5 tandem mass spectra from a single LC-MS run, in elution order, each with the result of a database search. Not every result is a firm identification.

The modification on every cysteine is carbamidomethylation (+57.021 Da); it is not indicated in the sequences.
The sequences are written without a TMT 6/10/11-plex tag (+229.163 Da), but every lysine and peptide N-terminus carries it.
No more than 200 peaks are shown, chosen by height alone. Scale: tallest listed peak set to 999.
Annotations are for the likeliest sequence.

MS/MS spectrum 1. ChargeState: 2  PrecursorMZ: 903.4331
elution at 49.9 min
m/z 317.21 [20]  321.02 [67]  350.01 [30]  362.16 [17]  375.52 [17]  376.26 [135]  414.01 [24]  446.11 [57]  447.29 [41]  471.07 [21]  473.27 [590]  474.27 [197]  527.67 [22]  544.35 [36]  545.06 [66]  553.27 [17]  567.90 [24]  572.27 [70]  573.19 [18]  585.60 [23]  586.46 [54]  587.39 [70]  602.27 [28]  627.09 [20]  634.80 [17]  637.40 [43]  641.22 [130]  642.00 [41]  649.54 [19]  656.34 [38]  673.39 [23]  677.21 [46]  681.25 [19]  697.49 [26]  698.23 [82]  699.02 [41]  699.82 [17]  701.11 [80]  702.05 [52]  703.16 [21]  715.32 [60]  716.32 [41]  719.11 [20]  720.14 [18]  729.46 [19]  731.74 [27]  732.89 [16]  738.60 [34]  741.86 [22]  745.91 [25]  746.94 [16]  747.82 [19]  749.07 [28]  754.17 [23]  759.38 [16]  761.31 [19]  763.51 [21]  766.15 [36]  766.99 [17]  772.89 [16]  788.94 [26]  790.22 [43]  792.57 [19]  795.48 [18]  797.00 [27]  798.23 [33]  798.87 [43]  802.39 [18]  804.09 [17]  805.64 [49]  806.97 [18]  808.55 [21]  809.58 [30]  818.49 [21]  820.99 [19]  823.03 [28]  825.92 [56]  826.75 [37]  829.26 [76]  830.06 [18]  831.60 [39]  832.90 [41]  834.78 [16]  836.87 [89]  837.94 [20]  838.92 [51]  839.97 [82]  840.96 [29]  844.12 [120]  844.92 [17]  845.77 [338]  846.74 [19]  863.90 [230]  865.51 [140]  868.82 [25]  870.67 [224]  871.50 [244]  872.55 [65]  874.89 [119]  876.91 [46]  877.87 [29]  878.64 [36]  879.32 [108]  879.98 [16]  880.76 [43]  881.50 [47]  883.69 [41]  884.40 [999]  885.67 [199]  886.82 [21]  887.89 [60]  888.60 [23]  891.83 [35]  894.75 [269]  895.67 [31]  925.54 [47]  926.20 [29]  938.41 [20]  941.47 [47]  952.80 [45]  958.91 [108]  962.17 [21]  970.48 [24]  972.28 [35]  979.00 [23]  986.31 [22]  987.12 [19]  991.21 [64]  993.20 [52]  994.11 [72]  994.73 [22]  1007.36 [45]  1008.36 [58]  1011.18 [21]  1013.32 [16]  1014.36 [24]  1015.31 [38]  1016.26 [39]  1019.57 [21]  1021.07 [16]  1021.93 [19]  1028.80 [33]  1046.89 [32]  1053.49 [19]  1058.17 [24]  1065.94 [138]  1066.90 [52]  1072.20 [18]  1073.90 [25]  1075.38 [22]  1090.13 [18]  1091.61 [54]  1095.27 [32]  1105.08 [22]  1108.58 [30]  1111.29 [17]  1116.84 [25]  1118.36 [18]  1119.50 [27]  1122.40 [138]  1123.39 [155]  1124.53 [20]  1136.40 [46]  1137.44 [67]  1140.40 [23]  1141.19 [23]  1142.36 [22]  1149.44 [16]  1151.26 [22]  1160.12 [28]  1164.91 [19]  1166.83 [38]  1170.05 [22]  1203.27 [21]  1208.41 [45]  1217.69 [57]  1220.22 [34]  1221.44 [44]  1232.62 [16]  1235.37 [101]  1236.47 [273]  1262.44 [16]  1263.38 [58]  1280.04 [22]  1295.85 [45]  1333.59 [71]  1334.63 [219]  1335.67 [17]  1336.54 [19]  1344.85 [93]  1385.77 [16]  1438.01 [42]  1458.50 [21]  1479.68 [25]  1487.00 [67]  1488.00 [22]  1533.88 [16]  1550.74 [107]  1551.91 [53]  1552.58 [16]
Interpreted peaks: y1 +K = 376.26, y2 +P = 473.27, y3 +I = 586.46, y4 +E = 715.32, b1 +S = 317.21, b2 +E = 446.11, b9 = 1333.59, b4-H3PO4 = 572.27, b5-H3PO4 = 701.11, b8-H3PO4 = 1122.40, b9-H3PO4 = 1235.37, y2 isotope = 474.27, b4-H3PO4 isotope = 573.19
Peptide call: SEGS(ph)EYEEIPK (likely); SEGS(ph)EYEELPK (unlikely); S(ph)EGSEYEEIPK (unlikely)

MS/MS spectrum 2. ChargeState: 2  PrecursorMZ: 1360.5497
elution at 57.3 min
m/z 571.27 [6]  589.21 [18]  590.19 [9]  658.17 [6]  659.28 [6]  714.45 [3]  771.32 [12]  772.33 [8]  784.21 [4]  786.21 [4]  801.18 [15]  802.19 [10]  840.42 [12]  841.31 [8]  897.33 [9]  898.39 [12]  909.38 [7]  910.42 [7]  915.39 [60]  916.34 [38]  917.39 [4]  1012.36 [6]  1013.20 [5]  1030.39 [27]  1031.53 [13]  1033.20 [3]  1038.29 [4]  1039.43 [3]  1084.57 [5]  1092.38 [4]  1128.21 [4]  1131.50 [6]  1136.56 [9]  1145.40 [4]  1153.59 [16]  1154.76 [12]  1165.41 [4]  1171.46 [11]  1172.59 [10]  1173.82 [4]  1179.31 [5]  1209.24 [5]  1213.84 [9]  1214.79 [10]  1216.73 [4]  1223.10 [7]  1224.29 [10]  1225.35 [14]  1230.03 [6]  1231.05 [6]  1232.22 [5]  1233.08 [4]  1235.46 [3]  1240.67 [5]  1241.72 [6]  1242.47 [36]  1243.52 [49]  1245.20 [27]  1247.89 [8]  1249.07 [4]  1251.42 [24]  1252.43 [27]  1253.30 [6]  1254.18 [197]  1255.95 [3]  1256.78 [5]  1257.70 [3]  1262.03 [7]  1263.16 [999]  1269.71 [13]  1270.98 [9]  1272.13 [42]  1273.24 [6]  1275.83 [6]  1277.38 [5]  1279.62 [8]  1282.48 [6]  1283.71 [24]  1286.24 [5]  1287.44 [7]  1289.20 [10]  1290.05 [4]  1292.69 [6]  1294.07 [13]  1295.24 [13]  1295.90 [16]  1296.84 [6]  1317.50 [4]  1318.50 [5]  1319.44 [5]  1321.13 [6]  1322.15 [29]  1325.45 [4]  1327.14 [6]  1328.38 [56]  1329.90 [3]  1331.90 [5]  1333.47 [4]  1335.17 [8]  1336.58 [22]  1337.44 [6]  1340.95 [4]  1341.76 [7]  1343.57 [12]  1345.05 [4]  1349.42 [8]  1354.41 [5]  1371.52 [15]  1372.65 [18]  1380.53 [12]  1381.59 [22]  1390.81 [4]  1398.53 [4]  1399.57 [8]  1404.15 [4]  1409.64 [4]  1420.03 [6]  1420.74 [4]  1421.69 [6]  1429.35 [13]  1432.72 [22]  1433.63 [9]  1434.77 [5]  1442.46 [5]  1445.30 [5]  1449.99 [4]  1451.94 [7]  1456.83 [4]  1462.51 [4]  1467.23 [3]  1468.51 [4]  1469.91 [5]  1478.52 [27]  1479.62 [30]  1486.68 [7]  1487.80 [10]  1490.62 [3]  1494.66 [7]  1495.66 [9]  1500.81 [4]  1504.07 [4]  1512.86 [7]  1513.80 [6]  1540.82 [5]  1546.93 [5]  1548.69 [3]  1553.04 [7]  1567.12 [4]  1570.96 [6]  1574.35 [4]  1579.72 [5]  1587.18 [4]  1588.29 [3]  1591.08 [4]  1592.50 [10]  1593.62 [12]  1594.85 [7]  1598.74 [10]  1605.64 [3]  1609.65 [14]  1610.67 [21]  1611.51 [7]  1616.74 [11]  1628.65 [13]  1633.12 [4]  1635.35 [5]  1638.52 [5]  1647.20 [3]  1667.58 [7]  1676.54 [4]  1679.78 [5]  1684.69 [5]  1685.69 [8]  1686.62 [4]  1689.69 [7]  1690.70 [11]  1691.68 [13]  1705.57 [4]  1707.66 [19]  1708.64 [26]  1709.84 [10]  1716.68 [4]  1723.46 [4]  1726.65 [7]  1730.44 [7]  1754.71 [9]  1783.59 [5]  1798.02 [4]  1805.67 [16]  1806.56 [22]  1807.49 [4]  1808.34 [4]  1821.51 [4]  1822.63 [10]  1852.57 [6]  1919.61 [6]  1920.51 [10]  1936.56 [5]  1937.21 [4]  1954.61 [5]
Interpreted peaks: y8 = 915.39, y9 +D = 1030.39, y11 +PD = 1242.47, b9 = 1478.52, b8-H3PO4 = 1251.42, y8 isotope = 916.34, y9 isotope = 1031.53, b9 isotope = 1479.62
Peptide call: QHYLS(ph)S(ph)EDEPDDNPDVLDSR (probable)
Error: -1.6 ppm | Intensity explained: 8%

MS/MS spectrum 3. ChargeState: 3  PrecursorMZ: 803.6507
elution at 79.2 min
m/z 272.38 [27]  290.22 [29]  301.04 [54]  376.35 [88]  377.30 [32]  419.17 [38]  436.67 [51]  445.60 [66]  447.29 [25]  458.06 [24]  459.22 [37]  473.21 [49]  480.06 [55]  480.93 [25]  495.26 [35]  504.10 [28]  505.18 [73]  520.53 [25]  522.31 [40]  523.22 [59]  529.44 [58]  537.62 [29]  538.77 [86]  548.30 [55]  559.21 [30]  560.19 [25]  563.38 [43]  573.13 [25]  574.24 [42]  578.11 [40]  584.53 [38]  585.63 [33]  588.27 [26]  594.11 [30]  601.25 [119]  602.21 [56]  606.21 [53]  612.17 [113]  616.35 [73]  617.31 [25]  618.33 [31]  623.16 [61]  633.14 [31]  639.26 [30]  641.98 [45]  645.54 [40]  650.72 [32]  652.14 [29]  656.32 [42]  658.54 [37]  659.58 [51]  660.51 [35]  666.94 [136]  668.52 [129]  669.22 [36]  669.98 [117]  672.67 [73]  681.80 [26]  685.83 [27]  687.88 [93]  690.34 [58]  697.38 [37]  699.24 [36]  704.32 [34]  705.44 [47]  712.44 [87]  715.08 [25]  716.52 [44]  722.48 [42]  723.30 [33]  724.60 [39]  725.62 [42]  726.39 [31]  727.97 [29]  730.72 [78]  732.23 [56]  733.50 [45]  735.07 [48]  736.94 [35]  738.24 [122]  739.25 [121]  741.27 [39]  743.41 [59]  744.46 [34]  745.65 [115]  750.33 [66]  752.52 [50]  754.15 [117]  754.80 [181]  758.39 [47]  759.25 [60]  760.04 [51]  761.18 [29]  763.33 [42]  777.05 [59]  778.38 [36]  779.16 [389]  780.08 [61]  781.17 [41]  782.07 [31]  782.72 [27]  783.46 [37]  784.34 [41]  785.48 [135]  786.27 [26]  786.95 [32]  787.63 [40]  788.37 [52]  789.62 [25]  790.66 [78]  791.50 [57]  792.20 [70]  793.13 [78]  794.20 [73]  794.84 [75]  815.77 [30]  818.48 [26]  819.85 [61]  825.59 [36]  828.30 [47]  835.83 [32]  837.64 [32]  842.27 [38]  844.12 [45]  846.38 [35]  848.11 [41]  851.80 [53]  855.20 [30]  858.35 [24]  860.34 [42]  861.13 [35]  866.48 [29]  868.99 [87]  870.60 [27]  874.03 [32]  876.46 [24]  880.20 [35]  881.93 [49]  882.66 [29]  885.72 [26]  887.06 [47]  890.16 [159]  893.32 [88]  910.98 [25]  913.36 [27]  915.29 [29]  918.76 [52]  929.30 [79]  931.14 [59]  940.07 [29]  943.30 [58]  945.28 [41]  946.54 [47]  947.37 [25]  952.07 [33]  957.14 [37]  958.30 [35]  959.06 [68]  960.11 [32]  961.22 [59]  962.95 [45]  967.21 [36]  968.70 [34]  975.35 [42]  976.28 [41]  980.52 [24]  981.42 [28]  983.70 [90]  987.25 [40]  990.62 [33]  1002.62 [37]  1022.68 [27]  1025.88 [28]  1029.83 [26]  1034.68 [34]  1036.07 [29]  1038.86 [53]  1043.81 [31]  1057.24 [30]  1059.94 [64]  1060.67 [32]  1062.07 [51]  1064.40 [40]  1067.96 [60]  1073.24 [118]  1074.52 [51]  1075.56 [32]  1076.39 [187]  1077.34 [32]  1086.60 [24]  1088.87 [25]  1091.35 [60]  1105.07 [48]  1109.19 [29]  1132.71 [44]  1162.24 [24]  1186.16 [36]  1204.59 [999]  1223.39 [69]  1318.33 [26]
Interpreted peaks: y6 = 792.20, y8 +NS(ph) = 1073.24, y10++ +FL = 666.94, b6 = 890.16, b8 +AD = 1076.39, b8++ = 538.77, b9++ +F = 612.17, b10++ +L = 668.52, y15-H3PO4++ = 868.99, y17-H3PO4++ = 983.70, b8 isotope = 1077.34
Peptide call: DDDDSIADFLNS(ph)DEEEDR (confident)
Error: -3.2 ppm | Intensity explained: 11%

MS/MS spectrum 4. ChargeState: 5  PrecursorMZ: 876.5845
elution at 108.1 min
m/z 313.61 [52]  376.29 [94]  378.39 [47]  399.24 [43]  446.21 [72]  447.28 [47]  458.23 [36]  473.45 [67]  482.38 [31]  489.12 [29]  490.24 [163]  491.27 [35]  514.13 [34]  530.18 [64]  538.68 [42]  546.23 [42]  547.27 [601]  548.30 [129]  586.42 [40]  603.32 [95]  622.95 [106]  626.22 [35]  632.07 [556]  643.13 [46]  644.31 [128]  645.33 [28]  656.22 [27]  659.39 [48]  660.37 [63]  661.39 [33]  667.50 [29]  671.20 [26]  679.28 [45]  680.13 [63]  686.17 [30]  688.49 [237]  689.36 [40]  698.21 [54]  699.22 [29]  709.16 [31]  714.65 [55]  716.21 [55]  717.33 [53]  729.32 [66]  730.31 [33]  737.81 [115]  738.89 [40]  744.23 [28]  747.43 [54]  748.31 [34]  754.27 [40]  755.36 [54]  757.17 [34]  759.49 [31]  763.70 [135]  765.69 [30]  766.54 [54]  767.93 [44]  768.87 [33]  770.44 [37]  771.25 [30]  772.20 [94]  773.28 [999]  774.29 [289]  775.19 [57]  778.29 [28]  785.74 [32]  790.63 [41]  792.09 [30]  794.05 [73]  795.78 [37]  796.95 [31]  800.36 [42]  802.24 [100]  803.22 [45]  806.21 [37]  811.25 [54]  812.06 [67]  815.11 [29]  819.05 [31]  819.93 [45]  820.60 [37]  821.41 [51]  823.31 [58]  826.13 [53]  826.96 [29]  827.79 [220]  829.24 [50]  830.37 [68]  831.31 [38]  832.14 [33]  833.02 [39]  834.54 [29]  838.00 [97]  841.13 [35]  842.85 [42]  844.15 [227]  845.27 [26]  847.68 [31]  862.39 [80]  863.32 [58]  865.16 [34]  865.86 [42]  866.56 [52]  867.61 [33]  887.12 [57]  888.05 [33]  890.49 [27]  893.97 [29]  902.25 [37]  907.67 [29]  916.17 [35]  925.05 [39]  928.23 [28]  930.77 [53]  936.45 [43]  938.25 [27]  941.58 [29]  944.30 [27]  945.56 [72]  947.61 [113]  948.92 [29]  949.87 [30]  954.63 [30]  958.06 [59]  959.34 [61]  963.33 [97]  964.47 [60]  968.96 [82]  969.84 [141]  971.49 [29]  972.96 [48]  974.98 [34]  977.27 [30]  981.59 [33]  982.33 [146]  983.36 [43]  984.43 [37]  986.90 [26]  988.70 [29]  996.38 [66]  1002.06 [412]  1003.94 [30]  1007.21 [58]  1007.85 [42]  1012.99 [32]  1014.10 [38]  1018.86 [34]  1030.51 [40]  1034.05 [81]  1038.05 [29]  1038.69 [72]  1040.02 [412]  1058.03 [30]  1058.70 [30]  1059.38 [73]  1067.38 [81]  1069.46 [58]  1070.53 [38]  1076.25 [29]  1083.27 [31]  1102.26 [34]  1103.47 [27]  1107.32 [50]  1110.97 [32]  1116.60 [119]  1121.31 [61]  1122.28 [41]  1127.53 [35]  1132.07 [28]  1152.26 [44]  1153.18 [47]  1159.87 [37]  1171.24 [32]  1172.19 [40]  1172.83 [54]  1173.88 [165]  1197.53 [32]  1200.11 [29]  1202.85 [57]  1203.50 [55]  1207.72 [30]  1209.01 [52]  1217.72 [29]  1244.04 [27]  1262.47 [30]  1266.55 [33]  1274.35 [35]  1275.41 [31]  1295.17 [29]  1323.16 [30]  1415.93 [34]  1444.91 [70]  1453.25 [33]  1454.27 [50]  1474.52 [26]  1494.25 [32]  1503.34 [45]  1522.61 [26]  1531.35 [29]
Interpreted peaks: y1 +K = 376.29, y2 +N = 490.24, y3 +G = 547.27, y4 +I = 660.37, y5 +S = 747.43, y6 +D = 862.39, y7 +T = 963.33, y9++ +EL = 603.32, y10++ +G = 632.07, y11++ +L = 688.49, y12++ +V = 737.81, b2 +SE = 446.21, b4 +PT = 644.31, b5 +E = 773.28, b15++ = 947.61, y2 isotope = 491.27, y3 isotope = 548.30, b4 isotope = 645.33, y4 isotope = 661.39, y5 isotope = 748.31, b5 isotope = 774.29, y7 isotope = 964.47
Peptide call: SEPTEPGDEDEEDAYS(ph)NELDDEEVLGELTDSIGNK (likely); SEPTEPGDEDEEDAY(ph)SNELDDEEVLGELTDSIGNK (unlikely)

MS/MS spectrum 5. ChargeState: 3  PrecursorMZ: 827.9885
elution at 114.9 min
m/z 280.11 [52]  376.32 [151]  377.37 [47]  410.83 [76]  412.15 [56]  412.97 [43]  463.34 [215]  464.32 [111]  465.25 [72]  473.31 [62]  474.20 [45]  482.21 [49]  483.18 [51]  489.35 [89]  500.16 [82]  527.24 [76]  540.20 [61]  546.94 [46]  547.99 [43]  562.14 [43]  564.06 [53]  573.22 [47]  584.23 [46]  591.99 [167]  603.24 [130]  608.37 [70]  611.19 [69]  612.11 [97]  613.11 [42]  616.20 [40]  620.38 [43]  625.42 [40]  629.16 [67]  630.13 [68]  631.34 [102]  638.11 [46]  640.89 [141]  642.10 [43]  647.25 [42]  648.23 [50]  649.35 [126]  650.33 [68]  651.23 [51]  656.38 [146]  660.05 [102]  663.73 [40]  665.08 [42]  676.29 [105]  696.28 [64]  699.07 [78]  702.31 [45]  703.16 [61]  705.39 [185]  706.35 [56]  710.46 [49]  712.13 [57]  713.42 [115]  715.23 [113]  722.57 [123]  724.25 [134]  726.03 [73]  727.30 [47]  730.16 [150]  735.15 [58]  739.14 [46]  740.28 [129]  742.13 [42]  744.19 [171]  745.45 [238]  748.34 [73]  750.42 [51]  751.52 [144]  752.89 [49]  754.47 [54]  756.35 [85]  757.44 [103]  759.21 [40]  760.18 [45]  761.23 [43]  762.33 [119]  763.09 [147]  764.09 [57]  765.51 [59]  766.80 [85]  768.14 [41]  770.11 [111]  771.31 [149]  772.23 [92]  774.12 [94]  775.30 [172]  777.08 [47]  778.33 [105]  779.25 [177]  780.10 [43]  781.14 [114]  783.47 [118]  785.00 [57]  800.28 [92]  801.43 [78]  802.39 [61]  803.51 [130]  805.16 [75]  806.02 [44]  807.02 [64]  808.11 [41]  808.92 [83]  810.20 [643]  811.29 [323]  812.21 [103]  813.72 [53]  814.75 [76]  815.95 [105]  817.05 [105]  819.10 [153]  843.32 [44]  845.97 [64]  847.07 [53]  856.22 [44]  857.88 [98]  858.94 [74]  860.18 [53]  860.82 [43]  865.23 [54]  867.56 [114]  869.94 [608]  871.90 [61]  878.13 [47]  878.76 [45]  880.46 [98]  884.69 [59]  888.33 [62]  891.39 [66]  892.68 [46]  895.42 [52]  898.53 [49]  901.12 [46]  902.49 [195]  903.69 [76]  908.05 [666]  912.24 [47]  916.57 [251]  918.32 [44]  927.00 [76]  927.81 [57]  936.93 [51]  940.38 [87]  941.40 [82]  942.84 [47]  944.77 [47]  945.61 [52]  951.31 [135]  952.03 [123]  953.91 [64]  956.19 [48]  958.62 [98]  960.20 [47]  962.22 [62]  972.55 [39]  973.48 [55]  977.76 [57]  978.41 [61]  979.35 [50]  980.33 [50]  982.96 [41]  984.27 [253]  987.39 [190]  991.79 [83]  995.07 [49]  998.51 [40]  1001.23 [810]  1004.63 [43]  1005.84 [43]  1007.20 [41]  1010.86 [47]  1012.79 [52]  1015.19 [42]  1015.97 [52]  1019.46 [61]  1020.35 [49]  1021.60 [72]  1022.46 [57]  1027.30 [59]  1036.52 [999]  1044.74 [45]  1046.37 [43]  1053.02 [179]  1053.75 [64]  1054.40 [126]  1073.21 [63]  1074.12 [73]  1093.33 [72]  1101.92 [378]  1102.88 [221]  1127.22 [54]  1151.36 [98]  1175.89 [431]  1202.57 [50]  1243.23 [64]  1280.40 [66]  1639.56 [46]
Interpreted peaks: y2 +FN = 280.11, y4 +AM = 482.21, y6 +DF = 744.19, y7 +V = 843.32, y8 +D = 958.62, y10 +ED = 1202.57, b2 +YF = 540.20, b4 +AE = 740.28, b7 +S(ph)DE = 1151.36, b8 +E = 1280.40, b9++ +E = 705.39, b10++ +D = 763.09, b11 +D = 1639.56, b12++ +V = 869.94, b14++ +DF = 1001.23, b15++ +A = 1036.52, b16++ +M = 1101.92, b17++ +F = 1175.89, y8-H2O = 940.38, b9-H3PO4++ = 656.38, b11-H3PO4++ = 771.31, b14-H3PO4++ = 952.03, b15-H3PO4++ = 987.39, b16-H3PO4++ = 1053.02
Peptide call: YFAES(ph)DEEEDDVDFAMFN (probable)
Error: -0.4 ppm | Intensity explained: 27%

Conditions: The specimen is from Homo sapiens. Experimental condition: strain: HEK293T; material: cells; extract: phosphopeptide enrichment (Fe-NTA); fraction: 2. The protease here was trypsin. Acquisition details: instrument Orbitrap Fusion Lumos, fragmentation CID. MS2 resolution: low (0.5 m/z tolerance).